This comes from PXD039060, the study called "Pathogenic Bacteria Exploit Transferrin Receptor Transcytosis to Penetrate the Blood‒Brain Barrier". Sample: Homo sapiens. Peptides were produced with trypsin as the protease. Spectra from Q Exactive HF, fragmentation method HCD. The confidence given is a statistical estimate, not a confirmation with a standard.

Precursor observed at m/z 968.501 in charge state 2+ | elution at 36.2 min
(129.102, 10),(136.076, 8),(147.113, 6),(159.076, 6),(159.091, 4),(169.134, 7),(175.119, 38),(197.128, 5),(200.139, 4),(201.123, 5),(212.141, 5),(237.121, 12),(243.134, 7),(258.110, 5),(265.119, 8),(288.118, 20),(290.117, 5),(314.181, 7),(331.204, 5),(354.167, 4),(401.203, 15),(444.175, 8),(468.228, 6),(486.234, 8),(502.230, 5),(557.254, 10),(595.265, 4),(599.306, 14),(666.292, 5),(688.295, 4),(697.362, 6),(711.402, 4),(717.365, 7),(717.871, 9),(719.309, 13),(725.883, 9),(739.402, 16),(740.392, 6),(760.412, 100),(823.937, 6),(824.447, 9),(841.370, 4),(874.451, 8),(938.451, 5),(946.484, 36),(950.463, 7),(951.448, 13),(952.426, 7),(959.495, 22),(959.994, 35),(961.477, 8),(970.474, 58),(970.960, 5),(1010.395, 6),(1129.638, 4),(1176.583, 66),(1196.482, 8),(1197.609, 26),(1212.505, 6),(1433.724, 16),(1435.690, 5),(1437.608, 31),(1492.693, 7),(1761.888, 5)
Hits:
1) MGTPVPRPPQDMGQIGVR (confidence 90%)
Chemical formula: C82H138N26O24S2
Share of listed intensity explained: 53%
Backbone bonds with an ion: 8 of 17
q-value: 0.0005
Protein: Splicing factor 3B subunit 2 (SF3B2, Q13435)
Position in protein: 199-216
Protein's organism: Homo sapiens
Measured neutral mass: 1934.987 Da
Residues the ladder does not order: M1-G2, P4-V5, P6-R7, P8-D11, M12-Q14, G16-V17
Peak annotations: 760.412 [y7+]; 1176.583 [b11+]; 175.119 [y1+]; 959.994 [prec-NH3++]; 1197.609 [y11+]; 959.495 [prec-H2O++]; 1433.724 [y13-NH3+]; 739.402 [b7+]; 599.306 [y11++]; 717.871 [y13-NH3++ iso1]; 725.883 [y13++]; 486.234 [b5+]; 874.451 [y16++]; 717.365 [y13-NH3++]; 314.181 [y3-NH3+]; 169.134 [PV-CO internal]; 1492.693 [b14+]; 823.937 [y15++]; 468.228 [b5-H2O+]; 159.076 [GT internal]; 1761.888 [b17+]; 290.117 [b3+]; 197.128 [PV internal]; 331.204 [y3+]